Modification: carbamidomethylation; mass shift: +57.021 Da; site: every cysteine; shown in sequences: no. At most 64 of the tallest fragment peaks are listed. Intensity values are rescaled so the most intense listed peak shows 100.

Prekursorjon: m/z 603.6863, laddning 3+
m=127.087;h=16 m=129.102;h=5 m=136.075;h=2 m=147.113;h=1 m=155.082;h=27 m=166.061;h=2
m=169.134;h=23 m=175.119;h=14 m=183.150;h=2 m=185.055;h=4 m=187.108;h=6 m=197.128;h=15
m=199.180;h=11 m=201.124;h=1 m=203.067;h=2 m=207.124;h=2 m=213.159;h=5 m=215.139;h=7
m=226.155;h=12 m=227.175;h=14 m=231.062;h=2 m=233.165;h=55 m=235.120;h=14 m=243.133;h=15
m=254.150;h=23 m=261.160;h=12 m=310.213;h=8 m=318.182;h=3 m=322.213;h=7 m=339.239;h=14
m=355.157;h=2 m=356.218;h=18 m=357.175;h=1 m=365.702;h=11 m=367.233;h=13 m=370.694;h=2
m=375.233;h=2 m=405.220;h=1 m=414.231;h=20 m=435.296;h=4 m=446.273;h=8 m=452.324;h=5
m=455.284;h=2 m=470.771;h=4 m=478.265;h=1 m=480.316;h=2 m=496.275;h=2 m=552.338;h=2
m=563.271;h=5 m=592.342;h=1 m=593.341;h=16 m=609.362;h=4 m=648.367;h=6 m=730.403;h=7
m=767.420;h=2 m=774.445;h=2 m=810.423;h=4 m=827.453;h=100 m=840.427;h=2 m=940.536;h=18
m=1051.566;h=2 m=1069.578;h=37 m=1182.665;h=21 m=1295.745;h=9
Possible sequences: {"FLGPVLIEIPHFASLR": "near certain"}
Molecular formula: C88H137N21O20 | Calculated monoisotopic mass: 1808.0349 Da | From protein: Ankyrin (DPMN_032705, A0A9D4RI74) | Residues: 80-95 | Species: Dreissena polymorpha | Stretches of unproven order: F1-L2, P4-V5, S14-L15
Peak assignments:
127.087 → internal GP-CO
155.082 → internal GP
169.134 → internal PV-CO
175.119 → y1
197.128 → internal PV
199.180 → internal LI-CO
201.124 → internal SL
207.124 → internal PH-CO
213.159 → internal VL
215.139 → internal IE-CO
227.175 → internal LI
233.165 → a2
235.120 → internal PH
243.133 → internal IE
254.150 → internal GPV
261.160 → b2
310.213 → internal PVL
318.182 → b3
356.218 → internal LIE
365.702 → y6^2
367.233 → internal LGPV
375.233 → y3
405.220 → y7-H2O^2
414.231 → y7^2
446.273 → y4
455.284 → internal VLIE
470.771 → y8^2
552.338 → internal PVLIE
593.341 → y5
730.403 → y6
810.423 → y7-NH3
827.453 → y7
940.536 → y8
1051.566 → y9-H2O
1069.578 → y9
1182.665 → y10
1295.745 → y11

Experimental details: The sample was sourced from Dreissena polymorpha. The digestion used trypsin. MS used: Q Exactive.